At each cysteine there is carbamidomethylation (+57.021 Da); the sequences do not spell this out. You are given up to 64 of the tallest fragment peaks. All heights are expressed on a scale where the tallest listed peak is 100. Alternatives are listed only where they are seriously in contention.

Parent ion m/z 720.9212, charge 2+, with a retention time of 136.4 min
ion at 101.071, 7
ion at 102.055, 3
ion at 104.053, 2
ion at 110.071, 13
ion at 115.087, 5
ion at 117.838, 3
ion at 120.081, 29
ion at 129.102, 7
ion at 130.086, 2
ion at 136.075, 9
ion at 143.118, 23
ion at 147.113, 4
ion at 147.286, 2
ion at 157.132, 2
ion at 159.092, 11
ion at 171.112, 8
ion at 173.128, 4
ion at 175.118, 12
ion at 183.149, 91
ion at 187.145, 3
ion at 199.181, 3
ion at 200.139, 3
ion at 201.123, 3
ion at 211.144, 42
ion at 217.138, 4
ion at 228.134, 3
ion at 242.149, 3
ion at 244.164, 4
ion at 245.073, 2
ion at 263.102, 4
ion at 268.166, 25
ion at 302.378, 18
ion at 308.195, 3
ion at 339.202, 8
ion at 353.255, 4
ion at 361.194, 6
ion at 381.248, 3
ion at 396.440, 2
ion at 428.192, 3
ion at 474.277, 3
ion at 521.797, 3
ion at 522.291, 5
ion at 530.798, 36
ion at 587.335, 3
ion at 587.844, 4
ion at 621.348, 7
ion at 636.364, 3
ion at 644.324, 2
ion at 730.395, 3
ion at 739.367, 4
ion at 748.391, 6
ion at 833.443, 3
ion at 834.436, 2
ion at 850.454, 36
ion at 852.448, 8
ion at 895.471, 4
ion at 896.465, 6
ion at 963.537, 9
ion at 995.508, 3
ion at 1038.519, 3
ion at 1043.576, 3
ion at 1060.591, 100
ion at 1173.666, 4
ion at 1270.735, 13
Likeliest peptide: GIPLPIQTFLWR
Reliability: very high
Also possible: none
Error: -0.7 ppm | Order not fixed by the main ion series: G1-I2, Q7-T8
Peak identities: immonium Q at 101.071; immonium F at 120.081; a2 at 143.118; immonium W at 159.092; b2 at 171.112; y1 at 175.118; internal IP-CO at 183.149; internal IP at 211.144; internal IQ at 242.149; b3 at 268.166; internal PLP at 308.195; internal PIQ at 339.202; a4 at 353.255; y2 at 361.194; b4 at 381.248; y3 at 474.277; y8-H2O 2+ at 521.797; y8-NH3 2+ at 522.291; y8 2+ at 530.798; y9 2+ at 587.335; y9 2+ M+1 at 587.844; y4 at 621.348; y6 at 850.454; y7 at 963.537; y8 at 1060.591; y9 at 1173.666; y10 at 1270.735

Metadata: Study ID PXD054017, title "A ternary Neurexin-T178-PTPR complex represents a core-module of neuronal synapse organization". Species listed for the study: Mus musculus and Rattus norvegicus. Sample conditions: material: brain membrane fraction; treatment: none (input membranes); method: Q Exactive HF-X, HCD top25. Enzyme used for proteolysis: trypsin. Ion dissociation was performed by HCD.